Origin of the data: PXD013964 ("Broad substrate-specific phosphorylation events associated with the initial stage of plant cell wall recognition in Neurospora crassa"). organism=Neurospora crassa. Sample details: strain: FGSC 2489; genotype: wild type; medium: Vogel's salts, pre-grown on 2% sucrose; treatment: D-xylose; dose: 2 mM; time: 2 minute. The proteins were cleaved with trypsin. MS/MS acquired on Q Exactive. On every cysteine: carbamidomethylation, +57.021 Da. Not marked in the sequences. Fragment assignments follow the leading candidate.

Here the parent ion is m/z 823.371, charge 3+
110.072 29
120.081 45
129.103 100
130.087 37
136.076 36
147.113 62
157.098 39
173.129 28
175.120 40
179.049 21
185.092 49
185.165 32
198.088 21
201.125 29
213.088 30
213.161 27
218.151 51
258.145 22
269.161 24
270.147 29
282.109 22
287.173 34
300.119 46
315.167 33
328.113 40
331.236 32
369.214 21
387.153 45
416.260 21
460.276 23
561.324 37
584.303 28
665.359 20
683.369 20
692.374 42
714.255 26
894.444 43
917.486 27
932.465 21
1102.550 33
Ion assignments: [(147.11, "y1 +K"), (218.15, "y2 +A"), (331.24, "y3 +L"), (460.28, "y4 +E"), (561.32, "y5 +T"), (692.37, "y6 +M"), (894.44, "y8 +AM"), (315.17, "b4"), (129.10, "y1-H2O"), (130.09, "y1-NH3"), (201.13, "y2-NH3"), (198.09, "b3-H2O"), (584.30, "b7-H2O"), (683.37, "b8-H2O"), (287.17, "a4"), (258.15, "TGV internal"), (282.11, "PSD-H2O internal"), (300.12, "PSD internal"), (328.11, "PDD internal"), (387.15, "PSDS internal")]
Rank 1: GTGVVTSVPSDSPDDCAMMTELAK (confidence 90%)
PTMs: only the fixed ones; Formula: C100H166N26O40S3; Calculated monoisotopic mass: 2467.0917 Da; Share of listed intensity explained: 56%; Cleavages seen: 8 of 23; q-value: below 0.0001; Neutral mass: 2467.091 Da; Order not shown by the fragments: G1-V4, V5-C16, A17-M18